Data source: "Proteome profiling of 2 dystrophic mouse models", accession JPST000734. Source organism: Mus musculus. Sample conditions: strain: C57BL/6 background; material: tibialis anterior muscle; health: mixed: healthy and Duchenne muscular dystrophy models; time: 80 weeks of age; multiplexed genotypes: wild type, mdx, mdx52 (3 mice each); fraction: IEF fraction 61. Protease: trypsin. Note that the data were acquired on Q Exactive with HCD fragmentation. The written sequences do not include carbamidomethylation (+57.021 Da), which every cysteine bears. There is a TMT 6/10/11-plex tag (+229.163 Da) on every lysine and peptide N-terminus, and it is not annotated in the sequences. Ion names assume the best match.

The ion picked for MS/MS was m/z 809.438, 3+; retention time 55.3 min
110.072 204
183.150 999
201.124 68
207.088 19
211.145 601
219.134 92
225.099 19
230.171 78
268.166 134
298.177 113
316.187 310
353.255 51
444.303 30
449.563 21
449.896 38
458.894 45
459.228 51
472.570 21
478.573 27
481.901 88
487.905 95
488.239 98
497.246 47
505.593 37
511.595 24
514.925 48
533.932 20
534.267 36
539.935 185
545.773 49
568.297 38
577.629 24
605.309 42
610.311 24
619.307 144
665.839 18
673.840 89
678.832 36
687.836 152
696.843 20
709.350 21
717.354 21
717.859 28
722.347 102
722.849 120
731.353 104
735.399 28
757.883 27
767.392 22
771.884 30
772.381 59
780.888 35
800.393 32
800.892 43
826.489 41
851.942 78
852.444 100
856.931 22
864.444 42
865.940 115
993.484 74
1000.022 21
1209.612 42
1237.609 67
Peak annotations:
- imm. H, 110.072
- int(LP-CO), 183.150
- y2-H2O, 201.124
- int(HS-H2O), 207.088
- int(LP), 211.145
- y2, 219.134
- int(HS), 225.099
- tag ion, 230.171
- int(GLP), 268.166
- y3-H2O, 298.177
- y3, 316.187
- b6-H2O 2+, 488.239
- b6 2+, 497.246
- b7 2+, 545.773
- b8 2+, 619.307
- b9-H2O 2+, 678.832
- b9 2+, 687.836
- b10-H2O 2+, 722.347
- b10-H2O 2+ M+1, 722.849
- b10 2+, 731.353
- b4, 735.399
- b11-H2O 2+, 771.884
- b11-NH3 2+, 772.381
- b11 2+, 780.888
- b12-H2O 2+, 800.393
- b12-NH3 2+, 800.892
- b13-H2O 2+, 856.931
- b5, 864.444
- b13 2+, 865.940
- b6, 993.484
- a8, 1209.612
- b8, 1237.609
Likeliest peptide: YRGEEEPFHSVGLPIGLPLS
How sure: confident, 99%
Modifications: only the fixed ones
Formula: C109[13C]4H173N26[15N]O32
Calculated mass: 2425.2845 Da
Bond coverage: 11 of 19
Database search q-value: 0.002
Protein match: Myomesin 2 (Myom2, Q14BI5)
Residues: 249-268
Taxon: Mus musculus
Observed mass: 2425.292 Da